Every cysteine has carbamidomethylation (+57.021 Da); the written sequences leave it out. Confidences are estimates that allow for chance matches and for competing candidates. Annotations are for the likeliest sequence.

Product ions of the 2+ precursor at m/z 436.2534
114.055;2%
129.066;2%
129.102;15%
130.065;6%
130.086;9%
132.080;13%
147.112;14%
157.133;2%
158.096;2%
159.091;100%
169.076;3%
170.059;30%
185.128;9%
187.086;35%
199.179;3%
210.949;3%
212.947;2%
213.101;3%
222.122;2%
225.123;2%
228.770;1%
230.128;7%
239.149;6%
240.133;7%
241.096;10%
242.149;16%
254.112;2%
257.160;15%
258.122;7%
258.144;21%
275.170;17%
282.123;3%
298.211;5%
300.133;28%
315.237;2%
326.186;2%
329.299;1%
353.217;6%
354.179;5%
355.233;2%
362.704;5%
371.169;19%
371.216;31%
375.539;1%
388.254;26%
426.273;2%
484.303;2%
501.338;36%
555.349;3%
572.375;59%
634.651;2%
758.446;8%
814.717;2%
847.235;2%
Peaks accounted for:
114.055,b1
129.102,y1-H2O
130.086,y1-NH3
147.112,y1
157.133,int(AL-CO)
159.091,W immonium
185.128,int(AL)
230.128,int(WA-CO)
242.149,int(LQ)
257.160,y2-H2O
258.122,int(WA)
258.144,y2-NH3
275.170,y2
282.123,b2-H2O
298.211,int(ALL)
300.133,b2
355.233,int(LLQ)
371.169,b3
371.216,y6-NH3++
388.254,y3
426.273,int(ALLQ)
501.338,y4
555.349,y5-NH3
572.375,y5
758.446,y6
Ranked matches:
- (ac)-AWALLQK, very high
Modified residues: acetylation on the N-terminus
Formula: C42H66N10O10
Organism: Homo sapiens
Order not fixed by the main ion series: none

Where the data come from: Sample organism: Homo sapiens. Proteolytic enzyme: trypsin. The peptide ions were fragmented by HCD.